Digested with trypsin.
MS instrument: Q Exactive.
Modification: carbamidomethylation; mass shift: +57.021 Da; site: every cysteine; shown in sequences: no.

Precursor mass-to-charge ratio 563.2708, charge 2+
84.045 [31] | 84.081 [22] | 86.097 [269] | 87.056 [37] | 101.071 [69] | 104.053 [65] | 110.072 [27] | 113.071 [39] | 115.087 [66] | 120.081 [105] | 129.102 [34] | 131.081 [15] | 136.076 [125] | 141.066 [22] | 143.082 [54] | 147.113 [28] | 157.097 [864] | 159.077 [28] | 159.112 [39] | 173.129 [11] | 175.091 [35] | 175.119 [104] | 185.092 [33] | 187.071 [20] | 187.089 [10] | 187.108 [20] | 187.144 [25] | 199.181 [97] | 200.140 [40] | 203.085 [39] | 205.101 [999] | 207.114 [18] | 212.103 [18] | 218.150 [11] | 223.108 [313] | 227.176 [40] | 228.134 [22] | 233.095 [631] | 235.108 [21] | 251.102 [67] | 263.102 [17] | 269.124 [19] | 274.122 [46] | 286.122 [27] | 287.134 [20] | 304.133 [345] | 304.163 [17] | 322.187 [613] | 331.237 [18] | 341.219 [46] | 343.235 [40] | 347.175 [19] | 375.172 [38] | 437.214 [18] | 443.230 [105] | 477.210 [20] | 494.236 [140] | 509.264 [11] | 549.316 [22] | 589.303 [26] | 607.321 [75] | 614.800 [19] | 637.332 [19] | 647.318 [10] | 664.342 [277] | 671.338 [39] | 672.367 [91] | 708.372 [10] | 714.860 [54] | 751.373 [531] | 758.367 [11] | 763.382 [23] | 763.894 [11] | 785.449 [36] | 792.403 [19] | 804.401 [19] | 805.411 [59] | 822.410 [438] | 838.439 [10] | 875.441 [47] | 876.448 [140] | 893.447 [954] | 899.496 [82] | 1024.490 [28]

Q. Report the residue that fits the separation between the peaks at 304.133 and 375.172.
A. The match is alanine (A): gap 71.039, residue mass 71.037.

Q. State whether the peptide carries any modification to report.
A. The answer is no.

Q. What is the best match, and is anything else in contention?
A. TMAASGIGDFR
Certainty: 99%

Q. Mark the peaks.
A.
175.119: y1+
322.187: y2+
437.214: y3+
494.236: y4+
607.321: y5+
304.163: y5++
664.342: y6+
751.373: y7+
822.410: y8+
893.447: y9+
1024.490: y10+
233.095: b2+
304.133: b3+
375.172: b4+
477.210: y4-NH3+
647.318: y6-NH3+
804.401: y8-H2O+
875.441: y9-H2O+
286.122: b3-H2O+
205.101: a2+
347.175: a4+
115.087: internal-AA-CO
131.081: internal-AS-CO
141.066: internal-AS-H2O
143.082: internal-AA
159.077: internal-AS
175.091: internal-MA-CO
203.085: internal-MA
228.134: internal-GIG
235.108: internal-DF-CO
263.102: internal-DF
274.122: internal-MAA
287.134: internal-AASG
86.097: imm. L/I
104.053: imm. M
120.081: imm. F

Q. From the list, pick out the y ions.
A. y1, y2, y3, y4, y5, y6, y7, y8, y9 and y10.

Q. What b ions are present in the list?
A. b2, b3 and b4.

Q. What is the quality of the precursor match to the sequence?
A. Using the theoretical m/z of 563.2715, one obtains an error of -1.2 ppm.

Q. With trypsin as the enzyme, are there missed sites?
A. Missed cleavages: none.